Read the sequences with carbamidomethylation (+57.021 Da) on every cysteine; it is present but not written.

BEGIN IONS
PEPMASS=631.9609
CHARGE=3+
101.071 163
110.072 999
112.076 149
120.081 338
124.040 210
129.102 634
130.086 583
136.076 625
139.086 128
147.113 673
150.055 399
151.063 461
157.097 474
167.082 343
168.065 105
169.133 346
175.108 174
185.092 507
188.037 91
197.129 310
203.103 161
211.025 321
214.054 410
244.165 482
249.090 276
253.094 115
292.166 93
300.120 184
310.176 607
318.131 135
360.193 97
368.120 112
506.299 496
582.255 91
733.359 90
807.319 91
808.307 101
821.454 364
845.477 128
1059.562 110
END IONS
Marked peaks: {"147.113": "y1+ +K", "310.176": "y2+ +Y", "506.299": "y4+ +PV", "821.454": "y7+ +PFA", "249.090": "b2+ +TM(ox)", "129.102": "y1-H2O+", "130.086": "y1-NH3+", "292.166": "y2-H2O+", "185.092": "b2-CH4SO+", "169.133": "internal PV-CO", "197.129": "internal PV", "253.094": "internal HD", "360.193": "internal PVY", "368.120": "internal HDD", "101.071": "imm Q", "110.072": "imm H", "120.081": "imm F", "136.076": "imm Y"}
Possible identities:
1. TM(ox)QDTLHDDPFAPVYK (prob. 90%)
Modified residues: oxidation on M2; Theoretical neutral mass: 1892.8615 Da; Precursor error: -0.3 ppm; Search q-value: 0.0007; Observed mass: 1892.861 Da; Stretches of unproven order: T1-M2, Q3-D9, P10-A12, P13-V14

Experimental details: Biological source: Cupriavidus necator H16. Sample details: strain: Re2058/pCB113 (derived from H16); material: promoter pull-down eluate from crude protein extract; medium: mineral salts medium with canola oil and urea; treatment: promoter DNA pull-down. Protein digestion was performed with trypsin. The data come from Q Exactive HF. Note that fragments of known charge are reported as if singly charged.